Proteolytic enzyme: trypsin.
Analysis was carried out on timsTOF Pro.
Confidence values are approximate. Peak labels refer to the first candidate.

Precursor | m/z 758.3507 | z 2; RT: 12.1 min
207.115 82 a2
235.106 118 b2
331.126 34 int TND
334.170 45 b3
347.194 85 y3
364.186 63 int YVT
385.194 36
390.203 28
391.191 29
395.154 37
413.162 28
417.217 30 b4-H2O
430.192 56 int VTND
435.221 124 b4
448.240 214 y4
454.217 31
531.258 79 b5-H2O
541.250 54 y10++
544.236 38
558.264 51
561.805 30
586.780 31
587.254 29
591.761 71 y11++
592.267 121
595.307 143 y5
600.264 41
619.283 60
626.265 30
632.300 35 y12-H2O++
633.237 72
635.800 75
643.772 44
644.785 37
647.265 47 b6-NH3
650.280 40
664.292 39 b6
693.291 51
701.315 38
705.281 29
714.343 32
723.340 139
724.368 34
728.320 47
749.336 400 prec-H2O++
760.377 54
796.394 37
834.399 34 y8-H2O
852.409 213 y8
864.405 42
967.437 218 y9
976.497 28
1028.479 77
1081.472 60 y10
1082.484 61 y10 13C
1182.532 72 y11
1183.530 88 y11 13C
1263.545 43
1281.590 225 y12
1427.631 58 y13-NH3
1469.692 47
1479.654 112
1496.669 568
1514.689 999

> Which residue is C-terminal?
Lysine, i.e. K.

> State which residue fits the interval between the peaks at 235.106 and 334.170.
The spacing comes out at 99.064. That corresponds to valine (V), residue mass 99.068.

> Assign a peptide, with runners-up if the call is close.
* AYVTNDGAEFTEAK, 0.99

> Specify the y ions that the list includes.
y3, y4, y5, y8, y9, y10, y11 and y12.

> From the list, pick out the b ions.
b2, b3, b4 and b6.

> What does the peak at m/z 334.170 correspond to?
The annotation at m/z 334.170 is b3, which stands for the first 3 residues (AYV), charge 1+.

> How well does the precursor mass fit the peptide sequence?
A theoretical m/z of 758.3517 puts the error at -1.4 ppm.